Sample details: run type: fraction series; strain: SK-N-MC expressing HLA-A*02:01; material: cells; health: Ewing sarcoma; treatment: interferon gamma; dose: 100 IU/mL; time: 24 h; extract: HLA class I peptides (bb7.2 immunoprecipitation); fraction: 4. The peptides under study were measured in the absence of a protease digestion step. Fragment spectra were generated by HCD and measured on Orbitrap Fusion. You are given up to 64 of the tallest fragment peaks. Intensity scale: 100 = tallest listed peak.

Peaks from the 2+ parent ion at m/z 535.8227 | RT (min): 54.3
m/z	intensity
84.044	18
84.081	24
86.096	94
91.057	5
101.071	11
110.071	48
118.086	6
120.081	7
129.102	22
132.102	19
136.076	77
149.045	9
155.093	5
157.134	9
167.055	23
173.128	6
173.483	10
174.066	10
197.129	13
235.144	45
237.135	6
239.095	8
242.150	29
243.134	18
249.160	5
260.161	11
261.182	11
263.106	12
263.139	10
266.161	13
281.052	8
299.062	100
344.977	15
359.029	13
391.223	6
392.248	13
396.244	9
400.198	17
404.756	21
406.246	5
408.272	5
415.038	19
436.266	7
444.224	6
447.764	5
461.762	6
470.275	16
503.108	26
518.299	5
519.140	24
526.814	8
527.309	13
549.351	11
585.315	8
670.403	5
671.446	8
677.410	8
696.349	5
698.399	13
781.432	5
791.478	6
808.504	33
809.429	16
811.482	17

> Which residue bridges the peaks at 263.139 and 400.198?
Delta = 137.059; match: histidine (H) (residue mass 137.059).

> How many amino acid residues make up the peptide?
9 residues.

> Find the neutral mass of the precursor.
In daltons, 1069.631, from (m/z − 1.00728) × 2.

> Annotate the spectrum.
132.102 y1+ +L
260.161 y2+ +Q
671.446 y6+
808.504 y7+ +H
404.756 y7++
263.139 b2+ +YV
400.198 b3+ +H
585.315 b5+ +KG
698.399 b6+ +L
811.482 b7+ +L
406.246 b7++
470.275 b8++ +Q
242.150 y2-H2O+
243.134 y2-NH3+
791.478 y7-NH3+
396.244 y7-NH3++
461.762 b8-NH3++
235.144 a2+
670.403 a6+
526.814 precursor-H2O++
527.309 precursor-NH3++
237.135 internal VH
266.161 internal HK
436.266 internal HKGL
84.044 immonium Q-NH3
84.081 immonium K-NH3
86.096 immonium L/I
101.071 immonium Q
110.071 immonium H
136.076 immonium Y

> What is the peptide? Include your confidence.
YVHKGLLQL [0.99]